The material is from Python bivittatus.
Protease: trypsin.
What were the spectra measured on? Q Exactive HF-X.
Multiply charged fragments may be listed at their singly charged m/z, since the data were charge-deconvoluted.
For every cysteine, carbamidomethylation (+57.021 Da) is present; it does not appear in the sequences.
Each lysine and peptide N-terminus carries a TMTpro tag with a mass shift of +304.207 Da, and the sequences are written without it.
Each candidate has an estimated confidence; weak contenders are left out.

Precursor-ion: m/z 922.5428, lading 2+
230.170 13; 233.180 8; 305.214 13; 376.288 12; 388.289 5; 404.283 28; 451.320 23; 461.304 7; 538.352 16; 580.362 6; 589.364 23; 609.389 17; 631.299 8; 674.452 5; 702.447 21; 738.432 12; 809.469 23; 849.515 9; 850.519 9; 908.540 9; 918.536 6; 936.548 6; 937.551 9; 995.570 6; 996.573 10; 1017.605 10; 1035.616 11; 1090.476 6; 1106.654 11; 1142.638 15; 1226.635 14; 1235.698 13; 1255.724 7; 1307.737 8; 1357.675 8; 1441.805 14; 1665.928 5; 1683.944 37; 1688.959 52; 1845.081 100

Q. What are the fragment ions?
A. 305.21 whole tag | 376.29 a1 | 404.28 b1 | 451.32 y1 | 461.30 b2 | 538.35 y2 | 589.36 b3 | 609.39 y3 | 674.45 a4 | 702.45 b4 | 738.43 y4 | 809.47 y5 | 849.52 b5 | 850.52 b5 iso1 | 908.54 y6 | 918.54 b6-H2O | 936.55 b6 | 995.57 y7 | 1017.61 b7-H2O | 1035.62 b7 | 1106.65 b8 | 1142.64 y8 | 1235.70 b9 | 1255.72 y9

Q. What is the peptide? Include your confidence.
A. VGQLFSVAEASK - secure

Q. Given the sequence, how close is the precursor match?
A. Theory gives m/z 922.5423; the error is then +0.5 ppm.

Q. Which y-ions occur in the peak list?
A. y1, y2, y3, y4, y5, y6, y7, y8 and y9.

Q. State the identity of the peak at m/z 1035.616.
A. You are looking at b7 at m/z 1035.616, which corresponds to the first 7 residues (VGQLFSV), charge 1+.

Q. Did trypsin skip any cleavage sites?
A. No site was missed.